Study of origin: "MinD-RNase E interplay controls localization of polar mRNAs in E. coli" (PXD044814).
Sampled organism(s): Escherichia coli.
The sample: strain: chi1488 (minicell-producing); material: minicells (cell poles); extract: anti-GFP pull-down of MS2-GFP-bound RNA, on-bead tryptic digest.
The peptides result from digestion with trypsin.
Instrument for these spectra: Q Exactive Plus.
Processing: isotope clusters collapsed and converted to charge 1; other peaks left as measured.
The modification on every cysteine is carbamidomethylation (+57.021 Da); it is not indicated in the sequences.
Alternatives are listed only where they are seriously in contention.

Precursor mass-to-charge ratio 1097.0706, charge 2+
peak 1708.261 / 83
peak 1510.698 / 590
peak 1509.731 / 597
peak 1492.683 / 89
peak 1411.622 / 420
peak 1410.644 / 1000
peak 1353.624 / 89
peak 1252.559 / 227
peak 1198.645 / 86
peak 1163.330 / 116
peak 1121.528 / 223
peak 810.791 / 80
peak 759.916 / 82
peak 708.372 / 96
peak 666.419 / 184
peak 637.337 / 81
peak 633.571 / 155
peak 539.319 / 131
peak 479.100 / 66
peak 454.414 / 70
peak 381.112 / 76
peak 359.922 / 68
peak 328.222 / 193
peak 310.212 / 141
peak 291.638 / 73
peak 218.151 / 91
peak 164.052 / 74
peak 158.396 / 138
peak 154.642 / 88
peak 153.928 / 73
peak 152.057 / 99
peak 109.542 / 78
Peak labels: 218.151 is y2 +AK, 637.337 is y6, 708.372 is y7 +A, 1121.528 is y12, 1252.559 is y13 +M, 1353.624 is y14 +T, 1410.644 is y15 +G, 1509.731 is y16 +V, 328.222 is b3 +IIT, 1492.683 is y16-NH3, 310.212 is b3-H2O, 666.419 is b7-H2O
First choice: IITIGSVVGTMGNGGQANYAAAK
Chance of being right: 0.90
Modifications: none
Elemental formula: C94H157N27O31S
Theoretical neutral mass: 2192.1260 Da
Bonds covered: 9 of 22
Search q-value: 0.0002
Protein match: 3-oxoacyl-[acyl-carrier-protein] reductase FabG (fabG, P0AEK2)
Protein's organism: Escherichia coli
Residues the ladder does not order: I1-T3, I4-V7, G12-Q16, N18-A21, A22-K23